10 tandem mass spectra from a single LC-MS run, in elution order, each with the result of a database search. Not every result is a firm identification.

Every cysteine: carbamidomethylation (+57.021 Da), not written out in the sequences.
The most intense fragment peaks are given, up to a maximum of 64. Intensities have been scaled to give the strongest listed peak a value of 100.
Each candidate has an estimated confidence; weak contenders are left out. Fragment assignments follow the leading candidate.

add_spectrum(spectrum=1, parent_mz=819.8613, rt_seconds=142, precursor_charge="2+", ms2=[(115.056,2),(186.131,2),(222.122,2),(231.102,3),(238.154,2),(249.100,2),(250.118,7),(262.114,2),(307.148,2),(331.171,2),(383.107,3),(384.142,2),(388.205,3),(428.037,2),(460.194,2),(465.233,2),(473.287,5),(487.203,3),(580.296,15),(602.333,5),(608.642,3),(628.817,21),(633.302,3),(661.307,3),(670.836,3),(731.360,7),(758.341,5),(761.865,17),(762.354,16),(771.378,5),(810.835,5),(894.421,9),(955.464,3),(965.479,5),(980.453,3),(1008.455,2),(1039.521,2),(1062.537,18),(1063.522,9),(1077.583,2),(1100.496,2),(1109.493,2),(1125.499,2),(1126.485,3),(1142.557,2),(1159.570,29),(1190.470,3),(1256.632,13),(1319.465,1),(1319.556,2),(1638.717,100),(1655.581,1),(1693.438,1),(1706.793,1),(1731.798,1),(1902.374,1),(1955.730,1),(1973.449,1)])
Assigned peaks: 473.29 y4, 580.30 y10^2, 602.33 y5, 628.82 y11^2, 731.36 y6, 894.42 y7, 965.48 y8, 1062.54 y9, 1142.56 y10-17, 1159.57 y10, 1256.63 y11, 1638.72 p
Best match: GGST(+79.97)PPPAYEEAVQR
Conf.: 0.60
Alternatives: GGS(+79.97)TPPPAYEEAVQR (prob. 0.40)
The doubt is over which residue is modified.

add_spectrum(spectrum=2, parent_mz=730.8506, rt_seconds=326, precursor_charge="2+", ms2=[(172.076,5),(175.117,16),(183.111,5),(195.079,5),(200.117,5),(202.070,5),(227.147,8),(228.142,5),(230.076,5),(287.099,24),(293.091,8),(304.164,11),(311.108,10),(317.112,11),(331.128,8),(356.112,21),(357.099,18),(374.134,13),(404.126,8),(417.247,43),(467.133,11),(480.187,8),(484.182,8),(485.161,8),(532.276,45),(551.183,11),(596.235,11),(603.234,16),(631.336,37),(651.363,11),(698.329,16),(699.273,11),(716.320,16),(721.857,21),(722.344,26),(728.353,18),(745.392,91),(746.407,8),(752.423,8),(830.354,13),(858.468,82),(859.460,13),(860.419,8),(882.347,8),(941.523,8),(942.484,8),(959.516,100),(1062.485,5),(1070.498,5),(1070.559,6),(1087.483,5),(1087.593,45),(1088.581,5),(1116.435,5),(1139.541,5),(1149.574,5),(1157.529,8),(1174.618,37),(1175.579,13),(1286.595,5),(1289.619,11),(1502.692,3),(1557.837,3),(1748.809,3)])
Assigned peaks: 175.12 y1, 230.08 internal ND, 287.10 b3, 304.16 y2, 357.10 b4-17, 374.13 b4, 417.25 y3, 484.18 b5-18, 485.16 b5-17, 532.28 y4, 603.23 b6, 631.34 y5, 716.32 b7, 721.86 p-18^2, 722.34 p-17^2, 728.35 y6-17, 745.39 y6, 830.35 b8, 858.47 y7, 941.52 y8-18, 942.48 y8-17, 959.52 y8, 1070.56 y9-17, 1087.59 y9, 1139.54 b11-18, 1157.53 b11, 1174.62 y10, 1286.60 b12, 1289.62 y11
Best match: GNDSQTLNVDLER
Conf.: 0.99

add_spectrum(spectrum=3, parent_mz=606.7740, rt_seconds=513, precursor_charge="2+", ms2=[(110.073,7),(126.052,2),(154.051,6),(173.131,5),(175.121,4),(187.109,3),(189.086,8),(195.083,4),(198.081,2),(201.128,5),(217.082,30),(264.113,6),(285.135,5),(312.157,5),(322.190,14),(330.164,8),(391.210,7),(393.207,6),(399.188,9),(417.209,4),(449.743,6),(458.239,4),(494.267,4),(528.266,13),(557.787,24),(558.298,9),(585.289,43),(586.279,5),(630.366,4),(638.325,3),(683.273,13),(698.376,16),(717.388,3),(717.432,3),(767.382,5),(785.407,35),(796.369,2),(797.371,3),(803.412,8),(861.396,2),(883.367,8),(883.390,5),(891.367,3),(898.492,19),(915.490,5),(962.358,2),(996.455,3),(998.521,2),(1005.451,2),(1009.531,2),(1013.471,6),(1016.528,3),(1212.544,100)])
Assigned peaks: 110.07 imm. H, 175.12 y1, 189.09 a2, 217.08 b2, 312.16 b3-18, 322.19 y2, 330.16 b3, 391.21 y3-98, 393.21 y7-98^2, 399.19 b4-18, 417.21 b4, 449.74 y8-98^2, 528.27 y4-98, 557.79 p-98^2, 585.29 y5-98, 683.27 y5, 698.38 y6-98, 785.41 y7-98, 796.37 y6, 883.39 y7, 891.37 b8, 898.49 y8-98, 996.46 y8, 1212.54 p
Best match: SELSLGHS(+79.97)FR
Conf.: 0.99

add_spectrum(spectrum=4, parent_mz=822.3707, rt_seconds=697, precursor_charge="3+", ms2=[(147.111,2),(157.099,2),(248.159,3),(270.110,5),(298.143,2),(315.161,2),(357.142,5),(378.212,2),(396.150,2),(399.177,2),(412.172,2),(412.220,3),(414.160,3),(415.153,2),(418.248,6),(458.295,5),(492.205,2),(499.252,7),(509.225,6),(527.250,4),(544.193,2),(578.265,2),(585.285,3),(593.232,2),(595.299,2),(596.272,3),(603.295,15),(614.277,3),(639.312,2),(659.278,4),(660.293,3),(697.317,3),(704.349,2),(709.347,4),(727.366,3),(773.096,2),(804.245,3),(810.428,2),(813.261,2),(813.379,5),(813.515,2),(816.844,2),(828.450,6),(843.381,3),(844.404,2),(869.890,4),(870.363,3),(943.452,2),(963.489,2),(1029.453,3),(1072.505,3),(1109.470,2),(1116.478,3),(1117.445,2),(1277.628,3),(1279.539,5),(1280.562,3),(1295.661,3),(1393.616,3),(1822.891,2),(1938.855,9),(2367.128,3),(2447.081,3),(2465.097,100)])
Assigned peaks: 147.11 y1, 157.10 a2, 248.16 y2, 270.11 internal PGD, 357.14 b4, 396.15 b5-18, 414.16 b5, 499.25 a6, 527.25 b6, 585.29 y5-18, 596.27 b7-18, 603.30 y5, 614.28 b7, 697.32 y12^2, 709.35 b8-18, 727.37 b8, 810.43 y7-18, 828.45 y7, 869.89 y15^2, 943.45 b10, 1109.47 b21^2, 1279.54 y11-17, 1295.66 y12-98, 1393.62 y12, 1938.86 y17, 2465.10 p
Best match: SPGDGLSLTDEPAETS(+79.97)PKPEETK
Conf.: 0.85
Alternatives: SPGDGLSLTDEPAET(+79.97)SPKPEETK (prob. 0.10)
The doubt is over which residue is modified.

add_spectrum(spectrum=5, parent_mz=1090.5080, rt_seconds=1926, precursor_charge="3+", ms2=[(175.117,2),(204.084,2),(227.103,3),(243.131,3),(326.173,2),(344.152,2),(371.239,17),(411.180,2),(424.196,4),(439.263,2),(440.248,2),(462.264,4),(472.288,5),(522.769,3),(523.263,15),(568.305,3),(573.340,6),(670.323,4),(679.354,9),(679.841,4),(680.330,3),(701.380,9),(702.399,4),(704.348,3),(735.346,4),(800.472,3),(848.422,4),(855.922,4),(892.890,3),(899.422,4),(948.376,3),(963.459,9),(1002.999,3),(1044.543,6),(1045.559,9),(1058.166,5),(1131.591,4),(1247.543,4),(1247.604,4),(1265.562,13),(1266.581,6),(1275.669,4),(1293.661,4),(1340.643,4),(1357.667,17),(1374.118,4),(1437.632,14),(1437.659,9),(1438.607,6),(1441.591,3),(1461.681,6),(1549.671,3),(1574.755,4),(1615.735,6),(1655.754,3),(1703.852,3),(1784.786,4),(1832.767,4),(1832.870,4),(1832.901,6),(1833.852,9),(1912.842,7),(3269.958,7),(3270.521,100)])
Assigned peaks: 175.12 y1, 204.08 b4-17^2, 371.24 y3, 424.20 b4, 472.29 y4, 522.77 y9^2, 523.26 b5, 573.34 y5, 701.38 b7-18, 800.47 y7, 848.42 b8, 855.92 y15-98^2, 963.46 b9, 1044.54 y9, 1247.54 b12-18, 1265.56 b12, 1374.12 y24^2, 1437.63 y12, 1461.68 b14, 1549.67 y13-17, 1574.76 b15, 1703.85 b16, 1832.87 b17
Best match: HTGQVPVEDNTSPVIEEPES(+79.97)PM(+15.99)VQTTPVR
Conf.: 0.50
Alternatives: HTGQVPVEDNTS(+79.97)PVIEEPESPM(+15.99)VQTTPVR (prob. 0.40); HTGQVPVEDNT(+79.97)SPVIEEPESPM(+15.99)VQTTPVR (prob. 0.05)
The doubt is over which residue is modified.

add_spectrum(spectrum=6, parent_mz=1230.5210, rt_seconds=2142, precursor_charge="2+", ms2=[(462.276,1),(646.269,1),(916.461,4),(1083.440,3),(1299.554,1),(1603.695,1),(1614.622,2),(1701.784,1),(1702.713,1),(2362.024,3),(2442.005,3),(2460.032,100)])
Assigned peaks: 646.27 b7, 916.46 y9, 1299.55 y12, 1603.70 y16-98, 1614.62 y15, 2460.03 p
Best match: GSGEDSLLSADESES(+79.97)PTSGLNAEK
Conf.: 0.45
Alternatives: GSGEDSLLSADES(+79.97)ESPTSGLNAEK (prob. 0.10)
The doubt is over which residue is modified.

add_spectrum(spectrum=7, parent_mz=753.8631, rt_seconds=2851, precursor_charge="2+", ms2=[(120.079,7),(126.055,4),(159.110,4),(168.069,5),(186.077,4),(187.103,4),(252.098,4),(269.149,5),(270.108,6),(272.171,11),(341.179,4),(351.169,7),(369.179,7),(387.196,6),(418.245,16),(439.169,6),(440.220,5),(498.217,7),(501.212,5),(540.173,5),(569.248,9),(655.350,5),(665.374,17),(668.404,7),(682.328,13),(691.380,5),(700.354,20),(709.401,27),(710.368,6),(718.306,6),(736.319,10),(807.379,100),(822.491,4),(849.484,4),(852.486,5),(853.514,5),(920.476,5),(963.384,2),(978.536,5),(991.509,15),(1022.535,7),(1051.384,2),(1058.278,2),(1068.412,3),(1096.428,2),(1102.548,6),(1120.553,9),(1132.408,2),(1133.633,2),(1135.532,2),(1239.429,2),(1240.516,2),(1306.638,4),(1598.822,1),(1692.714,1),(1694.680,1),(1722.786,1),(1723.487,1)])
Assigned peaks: 270.11 b3-18, 272.17 y2, 369.18 b4-18, 439.17 y3, 498.22 b5-18, 569.25 b6-18, 682.33 b7-18, 700.35 b7, 709.40 y7-98, 807.38 y7, 822.49 y8-98, 920.48 y8, 991.51 y9, 1102.55 y10-18, 1120.55 y10, 1306.64 y12
Best match: EASVEAIPGLTS(+79.97)PR
Conf.: 0.98

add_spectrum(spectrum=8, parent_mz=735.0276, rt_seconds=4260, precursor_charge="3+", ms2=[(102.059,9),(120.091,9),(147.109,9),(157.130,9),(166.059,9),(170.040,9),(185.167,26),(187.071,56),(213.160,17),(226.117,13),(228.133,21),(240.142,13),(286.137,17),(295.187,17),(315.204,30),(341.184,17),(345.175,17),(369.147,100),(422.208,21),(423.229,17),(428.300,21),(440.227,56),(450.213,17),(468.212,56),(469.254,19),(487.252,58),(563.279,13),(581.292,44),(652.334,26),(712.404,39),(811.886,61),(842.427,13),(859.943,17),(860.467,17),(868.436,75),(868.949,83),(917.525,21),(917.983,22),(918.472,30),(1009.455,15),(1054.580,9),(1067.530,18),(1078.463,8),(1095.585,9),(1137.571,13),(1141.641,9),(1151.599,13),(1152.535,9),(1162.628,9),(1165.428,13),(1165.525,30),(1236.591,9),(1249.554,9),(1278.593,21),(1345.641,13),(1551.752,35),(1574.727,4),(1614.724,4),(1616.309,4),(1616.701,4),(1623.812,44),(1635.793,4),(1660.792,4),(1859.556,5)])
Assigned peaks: 185.17 internal VL-28, 187.07 internal GE, 213.16 internal VL, 226.12 internal PQ, 369.15 b4, 468.21 b5, 487.25 y4, 563.28 b6-18, 581.29 b6, 652.33 b7, 712.40 y6, 811.89 y15^2, 868.44 y16^2, 917.98 y17^2, 1067.53 y10-98, 1165.53 y10, 1278.59 y11, 1551.75 y14
Best match: (-17.03)-QAGEVLASSVLAQSS(+79.97)PKPQDK
Conf.: 0.70
Alternatives: (-17.03)-QAGEVLASSVLAQS(+79.97)SPKPQDK (prob. 0.20)
The doubt is over which residue is modified.

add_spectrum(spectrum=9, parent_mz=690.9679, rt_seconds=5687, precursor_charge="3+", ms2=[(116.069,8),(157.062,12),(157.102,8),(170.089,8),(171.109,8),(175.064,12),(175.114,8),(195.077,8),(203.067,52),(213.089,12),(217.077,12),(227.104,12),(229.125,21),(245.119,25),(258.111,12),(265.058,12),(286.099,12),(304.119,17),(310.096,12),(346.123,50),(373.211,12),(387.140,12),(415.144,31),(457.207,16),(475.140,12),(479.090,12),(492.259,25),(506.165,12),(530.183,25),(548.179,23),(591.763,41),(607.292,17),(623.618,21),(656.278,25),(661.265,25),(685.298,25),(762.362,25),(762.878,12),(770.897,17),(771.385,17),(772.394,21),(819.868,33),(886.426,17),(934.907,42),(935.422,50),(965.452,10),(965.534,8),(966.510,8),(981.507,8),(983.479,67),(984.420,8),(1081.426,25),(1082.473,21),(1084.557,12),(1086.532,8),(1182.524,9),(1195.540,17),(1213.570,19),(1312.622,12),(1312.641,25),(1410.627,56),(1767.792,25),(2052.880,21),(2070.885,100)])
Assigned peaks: 203.07 b2, 227.10 internal PE, 265.06 internal S(+79.97)P, 286.10 b3-18, 304.12 b3, 346.12 internal DTE, 373.21 y3, 415.14 b4-18, 530.18 b5-18, 548.18 b5, 591.76 y10^2, 607.29 y11-98^2, 623.62 y16^3, 656.28 y11^2, 661.27 b6, 685.30 p-17^3, 762.36 y13^2, 770.90 y14-98^2, 772.39 y7-98, 819.87 y14^2, 886.43 y8-98, 934.91 y16^2, 983.48 y9-98, 984.42 y8, 1084.56 y10-98, 1182.52 y10, 1213.57 y11-98, 1312.64 y12-98, 1410.63 y12, 1767.79 y15, 2070.89 p
Best match: SDTEDIVETPNSSRS(+79.97)PEK
Conf.: 0.80
Alternatives: SDTEDIVETPNSS(+79.97)RSPEK (prob. 0.15); SDTEDIVETPNS(+79.97)SRSPEK (prob. 0.05)
The doubt is over which residue is modified.

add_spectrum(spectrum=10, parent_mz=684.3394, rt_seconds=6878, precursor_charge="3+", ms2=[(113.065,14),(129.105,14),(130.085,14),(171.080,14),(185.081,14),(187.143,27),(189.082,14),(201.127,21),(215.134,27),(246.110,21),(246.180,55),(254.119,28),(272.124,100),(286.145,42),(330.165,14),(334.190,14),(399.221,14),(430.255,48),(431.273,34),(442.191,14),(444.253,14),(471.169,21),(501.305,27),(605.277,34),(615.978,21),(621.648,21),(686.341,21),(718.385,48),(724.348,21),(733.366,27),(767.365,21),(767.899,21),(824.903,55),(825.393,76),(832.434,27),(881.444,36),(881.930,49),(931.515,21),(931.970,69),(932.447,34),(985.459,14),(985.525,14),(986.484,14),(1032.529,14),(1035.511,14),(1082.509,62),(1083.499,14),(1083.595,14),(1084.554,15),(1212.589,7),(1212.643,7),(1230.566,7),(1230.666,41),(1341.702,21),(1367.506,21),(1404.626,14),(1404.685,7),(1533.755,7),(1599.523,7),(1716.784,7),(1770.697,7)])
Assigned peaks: 130.09 y1-17, 246.18 y2, 272.12 b3-18, 330.17 internal TLD, 399.22 internal PTTV, 605.28 b6, 621.65 y17^3, 733.37 y6, 824.90 y15^2, 832.43 y7, 881.44 y16^2, 931.52 y8, 931.97 y17^2, 1212.64 y11-18, 1230.67 y11, 1341.70 y12-18, 1533.76 y14
Best match: STTLDSSEPTTVVKDEDVK
Conf.: 0.99

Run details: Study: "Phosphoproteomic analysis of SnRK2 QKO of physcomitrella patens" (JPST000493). The study looks for phosphoproteins that act downstream of SnRK2 protein kinases in abscisic acid (ABA) signalling in the moss Physcomitrella patens. Phosphoproteomes of a SnRK2 quadruple knockout mutant were measured by label-free LC-MS/MS, presumably alongside wild type. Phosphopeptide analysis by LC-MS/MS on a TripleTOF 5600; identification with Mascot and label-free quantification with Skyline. Experimental condition: organism: Physcomitrella patens. enzyme=trypsin. Tandem mass spectra were obtained on TripleTOF 5600.